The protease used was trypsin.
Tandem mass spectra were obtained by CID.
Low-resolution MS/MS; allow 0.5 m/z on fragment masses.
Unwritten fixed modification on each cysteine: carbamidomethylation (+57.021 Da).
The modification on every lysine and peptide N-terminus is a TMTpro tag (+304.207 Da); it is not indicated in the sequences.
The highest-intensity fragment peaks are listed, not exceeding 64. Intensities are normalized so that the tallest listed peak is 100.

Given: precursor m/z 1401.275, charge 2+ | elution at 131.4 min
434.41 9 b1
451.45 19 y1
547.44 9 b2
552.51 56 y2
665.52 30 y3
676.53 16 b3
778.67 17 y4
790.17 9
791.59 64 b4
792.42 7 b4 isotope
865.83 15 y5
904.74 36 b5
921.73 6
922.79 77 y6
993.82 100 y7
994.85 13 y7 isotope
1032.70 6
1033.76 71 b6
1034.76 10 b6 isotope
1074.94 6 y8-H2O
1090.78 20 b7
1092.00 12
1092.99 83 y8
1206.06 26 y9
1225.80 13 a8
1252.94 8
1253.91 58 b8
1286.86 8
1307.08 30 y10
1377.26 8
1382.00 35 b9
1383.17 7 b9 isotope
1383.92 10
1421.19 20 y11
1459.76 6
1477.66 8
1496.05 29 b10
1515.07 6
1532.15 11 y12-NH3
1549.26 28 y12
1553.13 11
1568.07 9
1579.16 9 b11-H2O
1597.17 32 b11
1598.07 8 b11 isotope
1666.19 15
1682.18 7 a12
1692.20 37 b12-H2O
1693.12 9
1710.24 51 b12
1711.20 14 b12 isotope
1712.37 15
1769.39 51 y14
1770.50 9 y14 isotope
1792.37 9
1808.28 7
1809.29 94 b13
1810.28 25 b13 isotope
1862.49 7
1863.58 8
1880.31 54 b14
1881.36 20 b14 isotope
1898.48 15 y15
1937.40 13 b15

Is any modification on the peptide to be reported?
No modifications to list.

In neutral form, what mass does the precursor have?
(m/z − 1.00728) × 2 = 2800.535 Da.

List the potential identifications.
ELEDLEGYQNTIVAGSLITK (0.99)

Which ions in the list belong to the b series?
b1, b2, b3, b4, b5, b6, b7, b8, b9, b10, b11, b12, b13, b14 and b15.